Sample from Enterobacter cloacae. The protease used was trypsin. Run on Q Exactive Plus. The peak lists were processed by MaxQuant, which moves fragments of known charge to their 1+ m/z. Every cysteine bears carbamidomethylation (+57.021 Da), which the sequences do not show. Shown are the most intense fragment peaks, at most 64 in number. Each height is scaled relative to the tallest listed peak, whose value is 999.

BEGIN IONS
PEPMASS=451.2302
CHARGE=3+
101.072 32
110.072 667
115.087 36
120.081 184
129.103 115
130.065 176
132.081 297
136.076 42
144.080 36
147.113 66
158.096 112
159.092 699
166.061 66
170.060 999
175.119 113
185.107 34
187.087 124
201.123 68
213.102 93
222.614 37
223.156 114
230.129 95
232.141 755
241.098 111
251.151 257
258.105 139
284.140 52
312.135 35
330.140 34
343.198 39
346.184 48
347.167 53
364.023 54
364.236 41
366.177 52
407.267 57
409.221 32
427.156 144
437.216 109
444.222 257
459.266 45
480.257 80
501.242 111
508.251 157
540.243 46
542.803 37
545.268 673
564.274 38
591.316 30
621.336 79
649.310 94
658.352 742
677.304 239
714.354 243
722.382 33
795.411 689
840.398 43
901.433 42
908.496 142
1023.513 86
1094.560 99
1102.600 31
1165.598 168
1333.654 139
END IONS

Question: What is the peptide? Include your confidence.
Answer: WAADIHITPDGR (very high)

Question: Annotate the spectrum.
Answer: 175.119: y1, 232.141: y2, 347.167: y3, 444.222: y4, 222.614: y4 2+, 545.268: y5, 658.352: y6, 795.411: y7, 908.496: y8, 1094.560: y10, 1165.598: y11, 330.140: y3-NH3, 230.129: a2, 223.156: internal IH-CO, 251.151: internal IH, 364.236: internal IHI, 366.177: internal DIH, 437.216: internal ADIH, 110.072: imm H, 159.092: imm W

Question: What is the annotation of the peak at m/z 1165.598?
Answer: The peak at m/z 1165.598 is y11: the last 11 residues (AADIHITPDGR), charge 1+.

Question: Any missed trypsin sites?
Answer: There are none.